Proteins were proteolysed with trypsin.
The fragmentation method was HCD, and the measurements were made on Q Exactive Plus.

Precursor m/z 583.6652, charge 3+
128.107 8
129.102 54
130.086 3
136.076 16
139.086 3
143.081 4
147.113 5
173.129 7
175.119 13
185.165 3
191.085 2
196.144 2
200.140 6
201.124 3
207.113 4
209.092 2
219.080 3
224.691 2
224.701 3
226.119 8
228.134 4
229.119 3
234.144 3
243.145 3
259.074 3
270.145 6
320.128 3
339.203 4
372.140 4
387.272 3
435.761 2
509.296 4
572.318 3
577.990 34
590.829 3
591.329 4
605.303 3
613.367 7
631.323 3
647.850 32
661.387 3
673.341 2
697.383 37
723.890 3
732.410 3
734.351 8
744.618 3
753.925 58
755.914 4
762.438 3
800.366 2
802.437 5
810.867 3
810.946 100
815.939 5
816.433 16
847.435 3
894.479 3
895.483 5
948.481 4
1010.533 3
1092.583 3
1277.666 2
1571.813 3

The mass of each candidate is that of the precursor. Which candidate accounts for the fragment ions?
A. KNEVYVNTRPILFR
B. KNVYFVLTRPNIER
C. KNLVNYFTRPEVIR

Final answer: C, KNLVNYFTRPEVIR. Match counts for b and y ions: 6 for A, 4 for B and 12 for C.

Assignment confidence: 99%
Ion assignments:
- y1, 175.119
- y3, 387.272
- y5, 613.367
- y7^2, 435.761
- y8^2, 509.296
- y9^2, 590.829
- y10^2, 647.850
- y11^2, 697.383
- y12^2, 753.925
- y13^2, 810.946
- b2, 243.145
- b6, 732.410
- y10-NH3, 1277.666
- y13-NH3^2, 802.437
- b2-NH3, 226.119
- b3-NH3, 339.203
- prec-NH3^3, 577.990
- int. NL-CO, 200.140
- int. EV-CO, 201.124
- int. NL, 228.134
- int. EV, 229.119
- Imm-Y, 136.076
- y9^2 13C, 591.329